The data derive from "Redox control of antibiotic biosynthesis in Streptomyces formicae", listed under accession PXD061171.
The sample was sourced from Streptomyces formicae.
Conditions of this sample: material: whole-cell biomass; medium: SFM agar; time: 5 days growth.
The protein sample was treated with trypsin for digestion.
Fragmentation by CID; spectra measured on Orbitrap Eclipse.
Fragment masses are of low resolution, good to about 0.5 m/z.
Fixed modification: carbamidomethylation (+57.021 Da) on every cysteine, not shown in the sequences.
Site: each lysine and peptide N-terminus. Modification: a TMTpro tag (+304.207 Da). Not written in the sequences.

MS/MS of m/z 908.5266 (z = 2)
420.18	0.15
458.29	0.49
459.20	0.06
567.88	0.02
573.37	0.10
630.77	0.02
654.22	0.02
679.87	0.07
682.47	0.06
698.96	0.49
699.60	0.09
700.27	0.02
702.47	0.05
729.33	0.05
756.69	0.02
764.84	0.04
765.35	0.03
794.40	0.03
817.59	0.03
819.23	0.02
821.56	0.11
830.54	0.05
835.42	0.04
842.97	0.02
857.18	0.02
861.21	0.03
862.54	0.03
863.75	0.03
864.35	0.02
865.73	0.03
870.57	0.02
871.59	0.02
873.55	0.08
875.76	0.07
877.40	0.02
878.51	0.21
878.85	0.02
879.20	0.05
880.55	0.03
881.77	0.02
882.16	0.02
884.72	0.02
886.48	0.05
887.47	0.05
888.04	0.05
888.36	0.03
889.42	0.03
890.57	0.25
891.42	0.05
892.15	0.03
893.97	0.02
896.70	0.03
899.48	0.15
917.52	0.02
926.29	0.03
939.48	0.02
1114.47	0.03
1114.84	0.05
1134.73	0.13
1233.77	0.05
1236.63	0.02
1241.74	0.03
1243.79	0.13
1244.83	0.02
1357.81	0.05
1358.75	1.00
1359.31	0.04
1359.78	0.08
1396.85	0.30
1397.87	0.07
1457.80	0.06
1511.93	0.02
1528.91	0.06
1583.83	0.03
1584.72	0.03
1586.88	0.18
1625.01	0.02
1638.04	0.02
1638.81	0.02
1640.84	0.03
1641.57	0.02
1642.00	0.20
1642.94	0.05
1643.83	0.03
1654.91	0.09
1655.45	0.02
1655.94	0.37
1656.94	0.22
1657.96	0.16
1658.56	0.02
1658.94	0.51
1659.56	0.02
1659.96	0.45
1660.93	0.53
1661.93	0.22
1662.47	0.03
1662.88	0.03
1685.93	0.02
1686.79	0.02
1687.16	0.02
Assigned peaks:
458.29: y_4
573.37: y_5
702.47: y_6
1134.73: y_7
1233.77: y_8
1396.85: y_9
698.96: y_9²⁺
420.18: b_1
682.47: b_3
1114.84: b_4
1243.79: b_5
1358.75: b_6
1457.80: b_7
1528.91: b_8
1642.00: b_9
821.56: b_9²⁺
1511.93: b_8-NH3
1625.01: b_9-NH3
899.48: precursor-H2O²⁺
459.20: y_4+i
1244.83: b_5+i
1397.87: y_9+i
1642.94: b_9+i
Top candidate: DYVKEDVAIR (confident)
Modifications: only the fixed ones | Share of listed intensity explained: 42% | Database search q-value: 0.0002 | From protein: Small ribosomal subunit protein uS3 (rpsC, A0A291QDP0) | Location: 30-39 | Protein's organism: Streptomyces formicae | Order taken from the database: none